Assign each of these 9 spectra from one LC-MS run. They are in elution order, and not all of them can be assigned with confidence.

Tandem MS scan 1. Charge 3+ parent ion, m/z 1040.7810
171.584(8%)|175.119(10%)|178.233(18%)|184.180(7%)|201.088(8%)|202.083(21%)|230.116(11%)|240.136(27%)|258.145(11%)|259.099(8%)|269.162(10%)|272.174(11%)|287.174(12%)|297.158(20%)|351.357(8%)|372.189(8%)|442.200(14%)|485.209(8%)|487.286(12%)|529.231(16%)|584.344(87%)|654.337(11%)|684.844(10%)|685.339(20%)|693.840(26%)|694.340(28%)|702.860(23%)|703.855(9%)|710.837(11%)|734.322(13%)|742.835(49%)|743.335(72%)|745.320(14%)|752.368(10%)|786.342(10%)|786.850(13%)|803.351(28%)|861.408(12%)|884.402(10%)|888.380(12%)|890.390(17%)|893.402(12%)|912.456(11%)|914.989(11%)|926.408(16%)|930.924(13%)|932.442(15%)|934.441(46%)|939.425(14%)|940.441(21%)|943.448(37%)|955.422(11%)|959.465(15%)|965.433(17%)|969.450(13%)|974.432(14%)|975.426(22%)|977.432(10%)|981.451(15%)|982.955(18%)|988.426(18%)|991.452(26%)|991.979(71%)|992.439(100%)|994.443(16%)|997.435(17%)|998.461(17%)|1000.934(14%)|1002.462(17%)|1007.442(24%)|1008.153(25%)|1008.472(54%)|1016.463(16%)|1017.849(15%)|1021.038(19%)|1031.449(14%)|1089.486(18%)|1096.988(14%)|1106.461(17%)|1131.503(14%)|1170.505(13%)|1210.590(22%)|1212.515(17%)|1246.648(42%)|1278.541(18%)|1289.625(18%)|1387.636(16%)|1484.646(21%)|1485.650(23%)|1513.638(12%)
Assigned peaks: {"b3": 202.083, "b4-H2O": 297.158, "b5": 372.189, "y4": 487.286, "y5": 584.344, "y13-H3PO4²⁺": 693.840, "y13-H3PO4²⁺ iso1": 694.340, "y6-NH3": 734.322, "y13²⁺": 742.835, "y13²⁺ iso1": 743.335, "y14²⁺": 786.342, "y14²⁺ iso1": 786.850, "parent-H3PO4³⁺": 1007.442, "b11": 1106.461, "y21-H2O²⁺": 1170.505, "y12-H3PO4": 1289.625, "y13": 1484.646, "y13 iso1": 1485.650}
Potential peptides:
  GGSLGC[+57.0215]QTETDPDTQSPPYM[+15.9949]GATS[+79.9663]PPKDK with an M+2 precursor (more likely than not)
  GGSLGC[+57.0215]QTETDPDTQSPPYM[+15.9949]GAT[+79.9663]SPPKDK with an M+2 precursor (less likely)
The peaks do not settle the modification site.

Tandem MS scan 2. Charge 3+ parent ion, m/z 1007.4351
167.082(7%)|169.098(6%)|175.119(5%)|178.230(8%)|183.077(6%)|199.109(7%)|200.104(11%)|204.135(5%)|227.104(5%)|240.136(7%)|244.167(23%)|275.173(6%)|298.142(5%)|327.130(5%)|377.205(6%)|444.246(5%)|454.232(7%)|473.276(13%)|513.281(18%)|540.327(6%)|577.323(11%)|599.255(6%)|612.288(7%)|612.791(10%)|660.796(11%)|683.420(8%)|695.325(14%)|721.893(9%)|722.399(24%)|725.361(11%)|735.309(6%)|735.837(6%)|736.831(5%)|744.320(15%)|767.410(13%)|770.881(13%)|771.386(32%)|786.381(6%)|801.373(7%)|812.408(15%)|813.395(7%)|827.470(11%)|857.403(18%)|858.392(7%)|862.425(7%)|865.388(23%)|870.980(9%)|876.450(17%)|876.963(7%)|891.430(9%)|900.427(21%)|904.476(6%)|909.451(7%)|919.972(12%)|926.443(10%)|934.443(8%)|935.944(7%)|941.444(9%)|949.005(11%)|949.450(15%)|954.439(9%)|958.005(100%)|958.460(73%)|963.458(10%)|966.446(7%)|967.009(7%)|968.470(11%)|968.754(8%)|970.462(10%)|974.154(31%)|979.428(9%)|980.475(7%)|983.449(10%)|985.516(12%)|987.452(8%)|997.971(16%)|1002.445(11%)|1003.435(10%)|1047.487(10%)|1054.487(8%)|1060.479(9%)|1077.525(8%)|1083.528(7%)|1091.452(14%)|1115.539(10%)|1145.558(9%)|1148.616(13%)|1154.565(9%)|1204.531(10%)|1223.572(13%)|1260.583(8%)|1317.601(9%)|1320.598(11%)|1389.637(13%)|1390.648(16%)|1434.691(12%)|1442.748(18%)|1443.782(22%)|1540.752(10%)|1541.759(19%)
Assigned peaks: {"y1": 175.119, "b2": 199.109, "y5": 513.281, "y12²⁺": 612.288, "y12²⁺ iso1": 612.791, "y14-H3PO4²⁺": 695.325, "y7": 725.361, "y14-H2O²⁺": 735.309, "y14²⁺": 744.320, "b8": 857.403, "y18-H3PO4²⁺": 900.427, "y9": 941.444, "b23-H3PO4²⁺": 1204.531, "y12": 1223.572, "b13-H3PO4": 1320.598, "y14-H3PO4": 1389.637, "y14-H3PO4 iso1": 1390.648}
Potential peptides:
  TPSKDQEAPS[+79.9663]PEALPS[+79.9663]PGQESPDGPSPR with an M+2 precursor (highly likely)

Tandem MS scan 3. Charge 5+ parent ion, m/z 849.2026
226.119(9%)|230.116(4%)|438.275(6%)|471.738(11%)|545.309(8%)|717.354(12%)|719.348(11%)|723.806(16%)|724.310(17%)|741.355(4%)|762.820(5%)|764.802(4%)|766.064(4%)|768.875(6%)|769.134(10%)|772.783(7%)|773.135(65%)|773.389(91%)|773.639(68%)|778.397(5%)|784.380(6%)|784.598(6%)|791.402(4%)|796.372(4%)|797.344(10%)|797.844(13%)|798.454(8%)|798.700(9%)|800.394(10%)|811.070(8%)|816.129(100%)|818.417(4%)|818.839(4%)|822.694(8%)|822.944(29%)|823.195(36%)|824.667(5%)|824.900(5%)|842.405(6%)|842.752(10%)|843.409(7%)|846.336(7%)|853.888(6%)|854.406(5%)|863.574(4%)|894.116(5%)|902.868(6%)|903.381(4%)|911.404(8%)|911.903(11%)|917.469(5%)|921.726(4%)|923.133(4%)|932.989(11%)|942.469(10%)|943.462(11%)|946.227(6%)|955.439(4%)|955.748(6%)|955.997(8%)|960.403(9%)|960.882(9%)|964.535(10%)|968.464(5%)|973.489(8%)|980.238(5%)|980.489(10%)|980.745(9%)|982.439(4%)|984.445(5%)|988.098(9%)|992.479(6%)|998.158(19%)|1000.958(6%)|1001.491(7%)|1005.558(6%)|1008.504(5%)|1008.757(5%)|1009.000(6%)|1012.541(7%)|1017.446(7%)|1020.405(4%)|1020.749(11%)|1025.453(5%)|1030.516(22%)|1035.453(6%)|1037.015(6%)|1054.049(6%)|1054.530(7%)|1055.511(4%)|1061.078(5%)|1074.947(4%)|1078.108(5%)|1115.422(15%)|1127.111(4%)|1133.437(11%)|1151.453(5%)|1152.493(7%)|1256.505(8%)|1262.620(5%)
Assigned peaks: -
Potential peptides: no confident match

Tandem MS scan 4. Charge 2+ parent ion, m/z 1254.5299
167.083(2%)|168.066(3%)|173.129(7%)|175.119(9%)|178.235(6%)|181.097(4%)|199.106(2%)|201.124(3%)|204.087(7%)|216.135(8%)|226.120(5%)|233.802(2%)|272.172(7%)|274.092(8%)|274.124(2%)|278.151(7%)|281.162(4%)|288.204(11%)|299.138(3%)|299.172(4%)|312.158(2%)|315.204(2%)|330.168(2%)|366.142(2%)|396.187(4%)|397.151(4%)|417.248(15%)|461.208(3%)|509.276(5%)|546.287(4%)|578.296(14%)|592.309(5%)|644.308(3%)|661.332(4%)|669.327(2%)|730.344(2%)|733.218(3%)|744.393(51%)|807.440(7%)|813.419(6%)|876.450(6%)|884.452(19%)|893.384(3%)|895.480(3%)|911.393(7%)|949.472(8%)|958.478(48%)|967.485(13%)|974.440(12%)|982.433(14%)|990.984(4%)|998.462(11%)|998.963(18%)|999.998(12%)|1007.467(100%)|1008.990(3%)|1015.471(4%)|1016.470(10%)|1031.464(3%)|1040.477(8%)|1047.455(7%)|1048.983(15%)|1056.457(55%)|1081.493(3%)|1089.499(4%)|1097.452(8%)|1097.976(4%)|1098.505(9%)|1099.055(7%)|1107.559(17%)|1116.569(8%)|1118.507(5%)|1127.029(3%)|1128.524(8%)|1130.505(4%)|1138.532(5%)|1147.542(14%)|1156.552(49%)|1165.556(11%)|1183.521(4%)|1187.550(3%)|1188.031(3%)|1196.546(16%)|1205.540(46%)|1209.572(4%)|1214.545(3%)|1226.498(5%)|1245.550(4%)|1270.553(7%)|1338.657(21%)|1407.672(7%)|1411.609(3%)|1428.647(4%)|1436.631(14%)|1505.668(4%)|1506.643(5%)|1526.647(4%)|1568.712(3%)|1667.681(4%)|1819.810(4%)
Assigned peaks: {"y1": 175.119, "b2-NH3": 199.106, "b2": 216.135, "y2": 288.204, "internal PSN": 299.138, "b3-H3PO4": 299.172, "b3": 397.151, "y3": 417.248, "internal PPSNL": 509.276, "y4": 546.287, "y6": 744.393, "b8-H3PO4": 807.440, "y7-H3PO4": 813.419, "y8-H3PO4": 884.452, "y7-H2O": 893.384, "y7": 911.393, "b9-H3PO4": 974.440, "y8": 982.433, "y18-H3PO4²⁺": 1007.467, "y18-H2O²⁺": 1047.455, "y18²⁺": 1056.457, "y9": 1097.452, "y19-H3PO4²⁺": 1097.976, "y10-H3PO4": 1128.524, "parent-H3PO4²⁺": 1205.540, "y10": 1226.498, "y12-H3PO4": 1338.657, "b12": 1411.609, "b13-H3PO4": 1428.647, "y12": 1436.631, "y13-H3PO4": 1505.668, "b13": 1526.647, "y16-H3PO4": 1819.810}
Potential peptides:
  SKT[+79.9663]PPSNLS[+79.9663]PIEDAS[+79.9663]PTEELR (highly likely)
  S[+79.9663]KTPPSNLS[+79.9663]PIEDAS[+79.9663]PTEELR (less likely)
The peaks do not settle the modification site.

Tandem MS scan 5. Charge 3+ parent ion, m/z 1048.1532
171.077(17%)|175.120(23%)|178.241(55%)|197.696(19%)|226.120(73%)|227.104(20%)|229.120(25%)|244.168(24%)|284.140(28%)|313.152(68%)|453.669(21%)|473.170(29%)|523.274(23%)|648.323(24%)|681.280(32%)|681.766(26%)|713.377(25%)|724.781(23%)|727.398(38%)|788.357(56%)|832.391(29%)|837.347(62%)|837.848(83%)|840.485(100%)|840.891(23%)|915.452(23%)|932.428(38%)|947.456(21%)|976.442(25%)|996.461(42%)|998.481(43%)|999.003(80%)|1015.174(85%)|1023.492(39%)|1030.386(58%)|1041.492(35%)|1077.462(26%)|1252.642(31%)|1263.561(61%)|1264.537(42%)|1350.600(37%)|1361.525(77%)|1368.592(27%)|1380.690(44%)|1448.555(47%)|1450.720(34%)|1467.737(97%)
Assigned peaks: {"internal PQ": 226.120, "y5-H3PO4²⁺": 229.120, "y2": 244.168, "internal PW": 284.140, "internal SPQ": 313.152, "y13²⁺": 681.280, "y14²⁺": 724.781, "b7": 727.398, "y8-H3PO4": 788.357, "y16²⁺": 837.347, "y16²⁺ iso1": 837.848, "b8": 840.485, "y10": 1030.386, "parent-H2O³⁺": 1041.492, "b11": 1252.642, "y13-H3PO4": 1263.561, "y14-H3PO4": 1350.600, "y13": 1361.525, "b13": 1380.690, "y14": 1448.555, "b14-NH3": 1450.720, "b14": 1467.737}
Potential peptides:
  KPSLVSDLPWEGASPQSPSFSGSEDSGS[+79.9663]PK with an M+2 precursor (about even)
  KPSLVSDLPWEGASPQSPSFSGSEDS[+79.9663]GSPK with an M+2 precursor (less likely)
  KPSLVSDLPWEGASPQSPSFSGS[+79.9663]EDSGSPK with an M+2 precursor (less likely)
The peaks do not settle the modification site.

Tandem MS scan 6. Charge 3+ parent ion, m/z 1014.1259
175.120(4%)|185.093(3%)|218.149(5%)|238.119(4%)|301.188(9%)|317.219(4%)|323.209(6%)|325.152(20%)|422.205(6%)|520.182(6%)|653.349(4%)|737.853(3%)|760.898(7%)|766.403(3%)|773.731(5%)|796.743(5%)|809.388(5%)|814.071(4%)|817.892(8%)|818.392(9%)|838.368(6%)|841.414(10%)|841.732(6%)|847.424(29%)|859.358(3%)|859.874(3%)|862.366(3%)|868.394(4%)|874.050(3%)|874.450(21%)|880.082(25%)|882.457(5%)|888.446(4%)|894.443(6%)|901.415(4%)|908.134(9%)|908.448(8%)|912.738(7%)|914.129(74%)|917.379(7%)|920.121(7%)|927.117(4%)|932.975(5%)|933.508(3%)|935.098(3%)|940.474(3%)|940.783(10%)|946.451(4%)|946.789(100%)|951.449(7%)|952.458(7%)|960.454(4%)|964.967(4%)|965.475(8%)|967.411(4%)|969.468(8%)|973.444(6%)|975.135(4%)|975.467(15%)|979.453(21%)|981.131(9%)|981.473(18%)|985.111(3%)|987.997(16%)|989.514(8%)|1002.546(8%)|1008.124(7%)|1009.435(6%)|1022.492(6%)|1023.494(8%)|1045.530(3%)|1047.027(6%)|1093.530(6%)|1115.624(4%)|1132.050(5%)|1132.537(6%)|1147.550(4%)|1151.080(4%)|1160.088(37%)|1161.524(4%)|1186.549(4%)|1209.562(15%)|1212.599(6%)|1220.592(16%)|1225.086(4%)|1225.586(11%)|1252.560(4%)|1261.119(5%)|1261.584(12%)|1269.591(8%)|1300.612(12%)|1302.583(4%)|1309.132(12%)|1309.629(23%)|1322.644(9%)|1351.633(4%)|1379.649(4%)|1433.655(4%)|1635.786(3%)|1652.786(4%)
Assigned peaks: {"y1": 175.120, "b2": 185.093, "b4-H3PO4": 325.152, "b5-H3PO4": 422.205, "b5": 520.182, "y6": 766.403, "y13-H2O²⁺": 817.892, "y13-NH3²⁺": 818.392, "b17²⁺": 859.358, "b12-H3PO4": 967.411, "parent-H3PO4³⁺": 981.131, "parent-H3PO4³⁺ iso1": 981.473, "y16²⁺": 987.997, "parent-NH3³⁺": 1008.124, "y17-H2O²⁺": 1022.492, "y8": 1023.494, "y20²⁺": 1132.050, "b14-H3PO4": 1161.524, "y10": 1209.562, "y22²⁺": 1225.086, "y22²⁺ iso1": 1225.586, "y24-NH3²⁺": 1300.612, "y24²⁺": 1309.132, "y24²⁺ iso1": 1309.629, "y11": 1322.644, "y13": 1652.786}
Potential peptides:
  SPGT[+79.9663]PAGEGSGSPPKW[+15.9949]QIGEQEFEALMR with an M+1 precursor (about even)

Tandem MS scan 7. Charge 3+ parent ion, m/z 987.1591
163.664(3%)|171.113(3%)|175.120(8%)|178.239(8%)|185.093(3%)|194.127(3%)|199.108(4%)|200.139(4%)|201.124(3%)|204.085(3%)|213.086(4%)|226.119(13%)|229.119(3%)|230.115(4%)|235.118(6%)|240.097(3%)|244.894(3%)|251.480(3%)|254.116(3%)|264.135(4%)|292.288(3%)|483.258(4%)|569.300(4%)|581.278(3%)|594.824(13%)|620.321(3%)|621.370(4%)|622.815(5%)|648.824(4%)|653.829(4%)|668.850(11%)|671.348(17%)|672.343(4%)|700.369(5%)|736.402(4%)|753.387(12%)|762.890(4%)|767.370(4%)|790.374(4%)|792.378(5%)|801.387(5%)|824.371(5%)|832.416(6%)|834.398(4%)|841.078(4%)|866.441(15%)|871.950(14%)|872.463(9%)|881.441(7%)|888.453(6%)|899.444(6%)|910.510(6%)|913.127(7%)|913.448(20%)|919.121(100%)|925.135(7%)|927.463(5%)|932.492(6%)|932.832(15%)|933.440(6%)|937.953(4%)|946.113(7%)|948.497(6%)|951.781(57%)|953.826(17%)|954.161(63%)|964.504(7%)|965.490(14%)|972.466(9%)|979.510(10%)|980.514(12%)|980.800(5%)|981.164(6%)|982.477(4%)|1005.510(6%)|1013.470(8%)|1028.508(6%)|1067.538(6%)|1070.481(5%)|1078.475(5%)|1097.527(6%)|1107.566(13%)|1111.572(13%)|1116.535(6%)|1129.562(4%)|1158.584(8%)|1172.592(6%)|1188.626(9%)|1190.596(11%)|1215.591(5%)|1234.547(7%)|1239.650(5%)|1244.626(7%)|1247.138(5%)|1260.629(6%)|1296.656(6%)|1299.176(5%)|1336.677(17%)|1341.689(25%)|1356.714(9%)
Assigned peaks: {"y1": 175.120, "b2": 200.139, "y11²⁺": 622.815, "y12²⁺": 671.348, "y8": 866.441, "y16²⁺": 888.453, "parent-H3PO4³⁺": 953.826, "parent-H3PO4³⁺ iso1": 954.161, "y9": 979.510, "y9 iso1": 980.514, "parent-NH3³⁺": 980.800, "y10": 1107.566, "y11": 1244.626, "y12": 1341.689}
Potential peptides:
  KAS[+79.9663]VIM[+15.9949]VDELLSAYPHQLSFSEAGLR with an M+2 precursor (less likely)
  KASVIM[+15.9949]VDELLSAY[+79.9663]PHQLSFSEAGLR with an M+2 precursor (less likely)
  KASVIM[+15.9949]VDELLS[+79.9663]AYPHQLSFSEAGLR with an M+2 precursor (less likely)
The peaks do not settle the modification site.

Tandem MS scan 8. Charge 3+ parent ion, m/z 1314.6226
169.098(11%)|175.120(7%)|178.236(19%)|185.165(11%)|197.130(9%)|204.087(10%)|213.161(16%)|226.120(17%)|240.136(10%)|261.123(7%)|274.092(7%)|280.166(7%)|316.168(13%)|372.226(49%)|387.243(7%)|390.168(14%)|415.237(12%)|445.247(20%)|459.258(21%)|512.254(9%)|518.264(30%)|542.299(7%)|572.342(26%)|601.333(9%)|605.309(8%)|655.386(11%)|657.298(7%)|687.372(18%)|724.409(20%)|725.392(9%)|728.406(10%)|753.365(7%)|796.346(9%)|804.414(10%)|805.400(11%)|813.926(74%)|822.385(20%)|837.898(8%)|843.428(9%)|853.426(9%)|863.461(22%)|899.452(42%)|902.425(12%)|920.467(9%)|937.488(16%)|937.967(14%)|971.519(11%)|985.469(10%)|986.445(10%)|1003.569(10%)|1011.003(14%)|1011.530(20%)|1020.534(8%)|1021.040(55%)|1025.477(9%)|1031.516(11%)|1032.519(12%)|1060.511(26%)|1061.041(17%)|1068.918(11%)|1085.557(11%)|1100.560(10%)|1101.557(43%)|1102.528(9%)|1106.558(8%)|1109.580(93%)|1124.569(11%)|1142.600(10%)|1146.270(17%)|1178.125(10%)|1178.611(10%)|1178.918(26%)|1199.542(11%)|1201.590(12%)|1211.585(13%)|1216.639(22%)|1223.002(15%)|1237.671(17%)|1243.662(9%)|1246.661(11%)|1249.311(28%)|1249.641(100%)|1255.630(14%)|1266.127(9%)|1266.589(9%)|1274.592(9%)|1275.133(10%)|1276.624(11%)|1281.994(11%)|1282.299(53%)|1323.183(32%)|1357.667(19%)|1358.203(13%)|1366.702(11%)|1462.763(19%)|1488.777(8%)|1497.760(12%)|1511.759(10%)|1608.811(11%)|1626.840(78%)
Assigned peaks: {"internal PA": 169.098, "a2": 185.165, "internal VP": 197.130, "b2": 213.161, "internal PQ": 226.120, "internal PY": 261.123, "internal PAF": 316.168, "y3": 372.226, "internal PYE": 390.168, "internal PAFV": 415.237, "b4-H3PO4": 445.247, "y4": 459.258, "internal PYEK": 518.264, "b5-H3PO4": 542.299, "y5": 572.342, "internal PGHALE": 605.309, "b6-H3PO4": 655.386, "y6": 687.372, "internal PYEKPL": 728.406, "b6": 753.365, "y14-NH3²⁺": 805.400, "y14²⁺": 813.926, "b7-H3PO4": 822.385, "b15-H3PO4²⁺": 837.898, "y15²⁺": 863.461, "y8": 899.452, "b16-H3PO4²⁺": 902.425, "b18-H3PO4²⁺": 986.445, "y18²⁺": 1021.040, "b9-H3PO4": 1032.519, "y19²⁺": 1085.557, "y10": 1109.580, "y11": 1237.671, "y24²⁺": 1323.183, "y27-H3PO4²⁺": 1462.763, "y27²⁺": 1511.759, "y14-H2O": 1608.811, "y14": 1626.840}
Potential peptides:
  VLYS[+79.9663]PIS[+79.9663]PLS[+79.9663]PGHALEPAFVPYEKPLPDDISPQK (almost certain)

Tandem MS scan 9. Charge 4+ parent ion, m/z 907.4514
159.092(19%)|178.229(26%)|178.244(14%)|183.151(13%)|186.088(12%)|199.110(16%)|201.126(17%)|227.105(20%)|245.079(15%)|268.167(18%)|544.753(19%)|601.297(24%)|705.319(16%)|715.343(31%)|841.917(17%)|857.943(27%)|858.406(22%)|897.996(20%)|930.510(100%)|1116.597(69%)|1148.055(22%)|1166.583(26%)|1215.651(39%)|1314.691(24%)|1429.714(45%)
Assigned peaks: {"imm. W": 159.092, "internal PE-CO": 199.110, "internal PE": 227.105, "b11²⁺": 544.753, "b12²⁺": 601.297, "b7": 705.319, "b14²⁺": 715.343, "b17-H3PO4²⁺": 841.917, "y8": 930.510, "y10": 1116.597, "y21-NH3²⁺": 1148.055, "y11": 1215.651, "b13": 1314.691, "b14": 1429.714}
Potential peptides:
  TGSESSRPNTALLDPSS[+79.9663]PEFSAVVSVGDWLQAIK with an M+1 precursor (more likely than not)
  TGSESSRPNTALLDPSSPEFS[+79.9663]AVVSVGDWLQAIK with an M+1 precursor (less likely)
  TGSESSRPNTALLDPS[+79.9663]SPEFSAVVSVGDWLQAIK with an M+1 precursor (less likely)
The peaks do not settle the modification site.

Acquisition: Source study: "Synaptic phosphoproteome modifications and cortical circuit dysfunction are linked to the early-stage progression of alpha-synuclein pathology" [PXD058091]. In terms of species, the sample is from Mus musculus. Mice were injected in the cortex or striatum with mouse alpha-synuclein preformed fibrils (PFFs) or monomeric alpha-synuclein as control to model early synucleinopathy. Phosphoproteomics of sensorimotor cortex homogenates 3 months post-injection compares PFF- versus monomer-injected animals for each injection site. Experimental condition: strain: C57; material: sensorimotor cortex homogenate; treatment: alpha-synuclein preformed fibrils; time: 3 months post-injection; extract: phosphopeptide enrichment (PolyMAC). Peptides were produced with trypsin as the protease. Spectra were acquired by HCD fragmentation; the instrument was Orbitrap Fusion Lumos.